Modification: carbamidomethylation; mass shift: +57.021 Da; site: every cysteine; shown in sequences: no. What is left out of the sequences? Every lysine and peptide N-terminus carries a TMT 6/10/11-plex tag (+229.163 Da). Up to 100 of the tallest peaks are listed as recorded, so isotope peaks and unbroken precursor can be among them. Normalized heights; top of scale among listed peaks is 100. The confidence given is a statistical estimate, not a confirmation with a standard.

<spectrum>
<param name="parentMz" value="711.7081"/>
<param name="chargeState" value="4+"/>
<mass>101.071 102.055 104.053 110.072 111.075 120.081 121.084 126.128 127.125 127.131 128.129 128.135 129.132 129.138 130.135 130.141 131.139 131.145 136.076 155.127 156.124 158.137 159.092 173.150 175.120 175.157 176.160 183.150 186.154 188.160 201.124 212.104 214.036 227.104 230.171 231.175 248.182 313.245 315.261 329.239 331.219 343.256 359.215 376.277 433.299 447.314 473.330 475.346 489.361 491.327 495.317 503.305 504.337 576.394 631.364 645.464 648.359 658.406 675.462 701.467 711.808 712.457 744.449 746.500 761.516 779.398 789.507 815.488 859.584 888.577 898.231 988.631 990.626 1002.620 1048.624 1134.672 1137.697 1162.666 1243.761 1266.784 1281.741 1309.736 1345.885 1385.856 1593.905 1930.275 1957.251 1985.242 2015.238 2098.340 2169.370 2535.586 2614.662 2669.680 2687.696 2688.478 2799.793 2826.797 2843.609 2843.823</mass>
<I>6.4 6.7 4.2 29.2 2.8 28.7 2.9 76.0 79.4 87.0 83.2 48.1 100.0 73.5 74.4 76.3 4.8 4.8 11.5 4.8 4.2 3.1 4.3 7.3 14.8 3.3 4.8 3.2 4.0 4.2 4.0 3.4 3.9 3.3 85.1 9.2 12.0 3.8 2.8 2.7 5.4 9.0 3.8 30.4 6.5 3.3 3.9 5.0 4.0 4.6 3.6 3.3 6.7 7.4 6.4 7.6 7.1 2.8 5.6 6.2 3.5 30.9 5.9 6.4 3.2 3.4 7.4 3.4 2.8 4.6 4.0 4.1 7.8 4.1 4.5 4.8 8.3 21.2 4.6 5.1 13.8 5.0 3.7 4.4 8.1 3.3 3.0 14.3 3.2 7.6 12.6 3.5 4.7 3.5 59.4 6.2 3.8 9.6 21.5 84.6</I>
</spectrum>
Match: TATQLAVNKIKEIAVTVK
ID confidence: 0.99
Modifications: only the fixed ones; Calculated mass: 2842.8031 Da; Error: +0.1 ppm; Intensity explained: 67%; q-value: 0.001; Protein: T-complex protein 1 subunit eta (CCT7, Q99832); Position in protein: 127-144; Taxon: Homo sapiens; Observed mass: 2842.803 Da; Order not shown by the fragments: A2-T3, N8-K9
Peak labels:
m/z 101.071: imm(Q)
m/z 102.055: imm(E)
m/z 126.128: tag reporter
m/z 127.125: tag reporter
m/z 127.131: tag reporter
m/z 128.129: tag reporter
m/z 128.135: tag reporter
m/z 129.132: tag reporter
m/z 129.138: tag reporter
m/z 130.135: tag reporter
m/z 130.141: tag reporter
m/z 131.139: tag reporter
m/z 131.145: tag reporter
m/z 230.171: whole tag
m/z 231.175: whole tag M+1
m/z 331.219: b1
m/z 376.277: y1
m/z 475.346: y2
m/z 503.305: b3
m/z 576.394: y3
m/z 631.364: b4
m/z 675.462: y4
m/z 744.449: b5
m/z 746.500: y5
m/z 815.488: b6
m/z 859.584: y6
m/z 988.631: y7
m/z 1345.885: y8
m/z 1385.856: b9
m/z 1930.275: y11
m/z 1957.251: a12
m/z 1985.242: b12
m/z 2098.340: b13
m/z 2169.370: b14
m/z 2843.823: parent

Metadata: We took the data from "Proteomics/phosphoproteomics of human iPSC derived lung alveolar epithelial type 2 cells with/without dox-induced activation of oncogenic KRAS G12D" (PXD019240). Origin (species): Homo sapiens. The proteins underwent trypsin digestion. Acquisition was done on Q Exactive HF-X. Charge deconvolution was applied to those fragments whose charge was readable.